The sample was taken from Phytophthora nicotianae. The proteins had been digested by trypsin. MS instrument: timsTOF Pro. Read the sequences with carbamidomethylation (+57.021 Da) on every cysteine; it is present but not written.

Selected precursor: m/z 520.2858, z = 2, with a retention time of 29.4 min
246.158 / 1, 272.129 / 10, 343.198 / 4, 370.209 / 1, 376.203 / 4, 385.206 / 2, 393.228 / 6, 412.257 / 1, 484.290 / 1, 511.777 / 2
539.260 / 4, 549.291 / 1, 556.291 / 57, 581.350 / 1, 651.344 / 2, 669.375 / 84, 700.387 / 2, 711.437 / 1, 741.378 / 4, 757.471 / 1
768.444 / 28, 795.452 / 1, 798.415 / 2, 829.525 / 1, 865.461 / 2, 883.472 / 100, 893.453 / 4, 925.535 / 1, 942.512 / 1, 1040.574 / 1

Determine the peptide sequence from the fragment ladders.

The precursor ion at m/z 520.2858 carries charge 2+, so its neutral mass is 1038.557 Da.

We read the y series from the C-terminus, starting from water plus a proton (19.018):
y2 246.158: +227.140 = a gap that may be A + R, or L/I + N, or Q + V (this step gives no order)
y3 393.228: +147.070 = F
y4 556.291: +163.063 = Y
y5 669.375: +113.084 = L/I
y6 768.444: +99.069 = V
y7 883.472: +115.028 = D
Gap between the last y ion and the whole peptide (MH+): 156.09 = a gap that may be R, or G + V (this step gives no order)

b ions: N-terminus first, starting mass one proton (1.007):
b? 272.129: +271.122 = a gap that may be D + R (this step gives no order)
b? 865.461: +593.332 = a gap, left open
Subtracting water and the last b ion from MH+: 156.09 = R

Across the two ladders, b 865.461 to the complement of y 246.158: 71.05 = A

So far the sequence reads [156.09 Da]DVLYFAR, with masses in place of the unread parts. Mass does not tell L from I, so L stands for either.

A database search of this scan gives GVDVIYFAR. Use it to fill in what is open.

156.09: GV, 156.090 by calculation
Calculated mass 1038.550 Da; observed 1038.557 Da.

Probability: 99%
Matched peaks: 246.158 (y2+) | 272.129 (b3+) | 376.203 (y3-NH3+) | 393.228 (y3+) | 511.777 (precursor-NH3++) | 539.260 (y4-NH3+) | 556.291 (y4+) | 669.375 (y5+) | 768.444 (y6+) | 865.461 (b8+) | 883.472 (y7+)